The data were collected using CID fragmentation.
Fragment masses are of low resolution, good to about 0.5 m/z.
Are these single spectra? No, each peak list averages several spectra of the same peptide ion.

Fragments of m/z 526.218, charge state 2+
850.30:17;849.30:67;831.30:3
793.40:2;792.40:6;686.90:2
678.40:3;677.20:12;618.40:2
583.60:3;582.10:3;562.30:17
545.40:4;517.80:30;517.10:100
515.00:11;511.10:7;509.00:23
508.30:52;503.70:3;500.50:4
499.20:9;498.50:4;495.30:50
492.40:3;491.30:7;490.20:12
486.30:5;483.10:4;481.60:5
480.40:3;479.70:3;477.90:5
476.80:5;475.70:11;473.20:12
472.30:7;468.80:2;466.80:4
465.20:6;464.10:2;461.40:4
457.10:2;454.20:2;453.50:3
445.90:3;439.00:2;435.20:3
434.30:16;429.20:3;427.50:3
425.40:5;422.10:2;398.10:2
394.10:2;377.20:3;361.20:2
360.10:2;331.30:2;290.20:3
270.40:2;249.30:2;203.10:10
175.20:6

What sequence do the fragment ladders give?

In neutral form, the 2+ precursor at m/z 526.218 has a mass of 1050.421 Da.

Stepping through the y ions from the C-terminus, beginning from water plus a proton (19.018):
y2 290.20: +271.18 = a gap consistent with D + R
y3 377.20: +87.00 = S
y4 434.30: +57.10 = G
y5 562.30: +128.00 = K/Q
y6 677.20: +114.90 = D
y7 792.40: +115.20 = D
y8 849.30: +56.90 = G
Taking the last y ion from MH+ leaves 202.13 = a gap consistent with A + M, or C + V, or D + S, or T + T

b series, N-terminal end first, starting from the mass of a proton (1.007):
b2 203.10: +202.09 = a gap consistent with A + M, or C + V, or D + S, or T + T
b 490.20: +287.10 = a gap consistent with M + R, or T + W

So far the sequence reads [202.09]GDD(K/Q)GS[271.18], with masses in place of the unread parts.

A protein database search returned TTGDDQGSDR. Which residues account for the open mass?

- TT: calculated 202.095, observed 202.09
- DR: calculated 271.128, observed 271.18
The peptide's calculated mass is 1050.421 Da.

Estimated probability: 0.99
Peak labels: 517.10 = parent-H2O^2+, 849.30 = y8, 850.30 = y8 iso1, 562.30 = y5, 434.30 = y4, 677.20 = y6, 490.20 = b5, 475.70 = y9^2+, 203.10 = b2, 472.30 = b5-H2O, 792.40 = y7, 435.20 = y4 iso1, 290.20 = y2, 377.20 = y3, 831.30 = y8-H2O, 793.40 = y7 iso1